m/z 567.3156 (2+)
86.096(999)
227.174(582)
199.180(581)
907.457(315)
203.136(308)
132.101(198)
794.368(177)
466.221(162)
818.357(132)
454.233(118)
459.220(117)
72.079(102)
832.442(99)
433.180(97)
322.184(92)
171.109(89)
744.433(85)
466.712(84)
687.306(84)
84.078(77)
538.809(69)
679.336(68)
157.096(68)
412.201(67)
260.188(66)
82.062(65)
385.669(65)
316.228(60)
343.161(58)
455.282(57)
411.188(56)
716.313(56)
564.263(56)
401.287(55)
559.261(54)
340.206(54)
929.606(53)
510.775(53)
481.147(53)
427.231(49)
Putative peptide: LILDIEDFR
Posterior probability: 98%
Lower-ranked matches: n/a
Modifications: none; Calculated monoisotopic mass: 1132.6128 Da; Matched intensity: 54%; Cleavages seen: 5 of 8; Protein match: Biotin carboxylase (L484_008219, W9RVM8); Position in protein: 490-498; Order not fixed by the main ion series: I5-D7, F8-R9
Assigned peaks:
- 86.096: immonium L/I
- 199.180: a2+
- 227.174: b2+
- 322.184: y2+
- 454.233: y7++
- 455.282: b4+
- 510.775: y8++
- 679.336: y5+
- 794.368: y6+
- 907.457: y7+

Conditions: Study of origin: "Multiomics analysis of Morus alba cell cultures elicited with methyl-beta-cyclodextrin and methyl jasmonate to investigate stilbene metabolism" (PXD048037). Sample source (organism): Morus alba. The sample: material: suspension culture cells; extract: total protein, phenol extraction, tryptic digest; treatment: control (unelicited); time: 72 h. The enzyme used for digestion was trypsin. MS instrument: 6550 iFunnel Q-TOF LC/MS | fragmentation: CID.